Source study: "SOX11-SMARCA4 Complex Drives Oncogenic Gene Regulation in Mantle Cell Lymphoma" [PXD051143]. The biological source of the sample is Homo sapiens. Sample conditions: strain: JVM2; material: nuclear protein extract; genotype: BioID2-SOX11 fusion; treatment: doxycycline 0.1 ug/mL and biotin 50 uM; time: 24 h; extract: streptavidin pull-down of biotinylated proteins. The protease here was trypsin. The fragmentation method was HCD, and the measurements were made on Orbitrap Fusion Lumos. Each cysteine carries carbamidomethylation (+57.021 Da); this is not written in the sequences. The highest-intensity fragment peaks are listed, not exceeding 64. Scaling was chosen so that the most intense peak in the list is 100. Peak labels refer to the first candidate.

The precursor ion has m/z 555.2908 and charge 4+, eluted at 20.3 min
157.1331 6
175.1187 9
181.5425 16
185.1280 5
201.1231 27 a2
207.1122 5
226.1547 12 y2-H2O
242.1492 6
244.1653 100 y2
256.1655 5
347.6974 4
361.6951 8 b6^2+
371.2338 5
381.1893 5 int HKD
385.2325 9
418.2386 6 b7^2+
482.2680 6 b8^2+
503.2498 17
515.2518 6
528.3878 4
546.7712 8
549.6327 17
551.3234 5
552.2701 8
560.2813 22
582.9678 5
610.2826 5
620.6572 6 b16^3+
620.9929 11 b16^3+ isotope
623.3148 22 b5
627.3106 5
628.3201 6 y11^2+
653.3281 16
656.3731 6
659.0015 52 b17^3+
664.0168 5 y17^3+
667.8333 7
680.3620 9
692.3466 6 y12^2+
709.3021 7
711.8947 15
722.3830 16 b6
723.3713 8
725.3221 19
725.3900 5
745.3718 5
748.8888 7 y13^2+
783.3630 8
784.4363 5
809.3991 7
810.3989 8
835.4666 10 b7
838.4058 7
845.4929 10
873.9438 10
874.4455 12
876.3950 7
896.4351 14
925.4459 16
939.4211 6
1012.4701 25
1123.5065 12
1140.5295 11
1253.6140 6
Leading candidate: DLKEHVLQSSLSQEHKDPK
Certainty: 0.90
Theoretical neutral mass: 2217.1390 Da; Matched intensity: 41%; Cleavages seen: 7 of 18; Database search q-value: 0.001; Protein match: DNA-binding protein RFX5 (RFX5, P48382)